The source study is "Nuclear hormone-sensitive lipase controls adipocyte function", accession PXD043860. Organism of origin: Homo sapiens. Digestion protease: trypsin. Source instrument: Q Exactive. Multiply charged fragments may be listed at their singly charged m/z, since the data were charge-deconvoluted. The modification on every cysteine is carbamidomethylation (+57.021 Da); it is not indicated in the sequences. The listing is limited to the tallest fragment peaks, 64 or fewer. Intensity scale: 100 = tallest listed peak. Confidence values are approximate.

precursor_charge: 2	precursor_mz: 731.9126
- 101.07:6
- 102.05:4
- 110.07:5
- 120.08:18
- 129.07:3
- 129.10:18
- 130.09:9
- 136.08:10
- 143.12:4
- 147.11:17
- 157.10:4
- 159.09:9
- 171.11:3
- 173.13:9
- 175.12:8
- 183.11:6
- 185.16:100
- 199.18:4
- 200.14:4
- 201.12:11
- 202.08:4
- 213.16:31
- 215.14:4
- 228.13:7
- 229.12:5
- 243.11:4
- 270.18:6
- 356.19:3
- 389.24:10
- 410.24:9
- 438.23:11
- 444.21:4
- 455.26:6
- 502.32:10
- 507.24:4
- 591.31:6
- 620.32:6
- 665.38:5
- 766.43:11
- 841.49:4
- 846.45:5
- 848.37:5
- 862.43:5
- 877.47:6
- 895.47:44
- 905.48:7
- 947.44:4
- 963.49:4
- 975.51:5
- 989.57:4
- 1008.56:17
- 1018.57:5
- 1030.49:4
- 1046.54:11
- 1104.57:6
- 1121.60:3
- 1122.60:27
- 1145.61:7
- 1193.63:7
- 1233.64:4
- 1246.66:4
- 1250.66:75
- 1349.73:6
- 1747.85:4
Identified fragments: 147.11 [y1], 389.24 [y3], 502.32 [y4], 665.38 [y5], 766.43 [y6], 895.47 [y7], 1008.56 [y8], 1122.60 [y9], 1193.63 [y10], 1250.66 [y11], 1349.73 [y12], 213.16 [b2], 270.18 [b3], 455.26 [b5], 129.10 [y1-H2O], 130.09 [y1-NH3], 877.47 [y7-H2O], 1233.64 [y11-NH3], 438.23 [b5-NH3], 185.16 [a2], 101.07 [int GA-CO], 129.07 [int GA], 157.10 [int VG], 200.14 [int NI-CO], 228.13 [int NI], 243.11 [int GAN], 356.19 [int GANI], 507.24 [int IETY], 102.05 [imm. E], 136.08 [imm. Y]
Sequences that fit:
1) IVGANIETYLLEK - near certain, 99%
Calculated monoisotopic mass: 1461.8079 Da | Precursor mass error: +1.9 ppm | Backbone bonds with an ion: 11 of 12 | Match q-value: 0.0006 | Termini: one end was not made by the enzyme | Order taken from the database: L11-E12